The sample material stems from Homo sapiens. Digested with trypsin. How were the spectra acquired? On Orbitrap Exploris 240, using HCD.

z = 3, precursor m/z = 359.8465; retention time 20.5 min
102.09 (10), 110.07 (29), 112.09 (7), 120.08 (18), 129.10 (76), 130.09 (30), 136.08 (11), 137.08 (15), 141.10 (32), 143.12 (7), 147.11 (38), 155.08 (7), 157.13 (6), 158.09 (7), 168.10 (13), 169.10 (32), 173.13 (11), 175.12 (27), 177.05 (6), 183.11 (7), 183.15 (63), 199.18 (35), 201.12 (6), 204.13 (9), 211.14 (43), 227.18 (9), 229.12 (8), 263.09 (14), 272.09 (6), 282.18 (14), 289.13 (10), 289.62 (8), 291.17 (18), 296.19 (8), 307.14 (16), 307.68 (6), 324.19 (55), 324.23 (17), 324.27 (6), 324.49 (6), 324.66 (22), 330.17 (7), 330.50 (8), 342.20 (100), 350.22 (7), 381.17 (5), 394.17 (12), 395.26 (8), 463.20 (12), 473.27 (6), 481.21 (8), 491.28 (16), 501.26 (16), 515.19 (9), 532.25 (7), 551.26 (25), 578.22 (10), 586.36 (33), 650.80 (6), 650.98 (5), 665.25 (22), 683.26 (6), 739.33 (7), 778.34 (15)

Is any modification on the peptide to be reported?
Yes. Reportable: carbamidomethylation on C9.

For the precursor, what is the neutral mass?
1076.518 Da, where the mass equals 3 times (m/z − 1.00728).

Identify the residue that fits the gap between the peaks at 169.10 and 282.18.
Taking the difference yields 113.08, in agreement with leucine or isoleucine (L/I), residue mass 113.08.

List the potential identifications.
APILSDSSC(cam)K, near certain

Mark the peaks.
129.10 is y1-H2O; 147.11 is y1; 141.10 is a2; 169.10 is b2; 130.09 is y1-NH3; 665.25 is y6-H2O; 324.23 is int(PIL); 307.14 is y2; 778.34 is y7-H2O; 282.18 is b3; 463.20 is y4-H2O; 394.17 is y3; 578.22 is y5-H2O; 289.13 is y2-H2O; 481.21 is y4; 395.26 is b4; 289.62 is y5-H2O²⁺

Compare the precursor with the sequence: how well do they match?
The m/z calculates to 359.8463, so the error is +0.4 ppm.

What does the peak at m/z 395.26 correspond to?
The annotation at m/z 395.26 is b4, which stands for the first 4 residues (APIL), charge 1+.

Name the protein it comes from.
Serine protease 1 (PRSS1, P00760, Bos taurus), residues 163 to 172.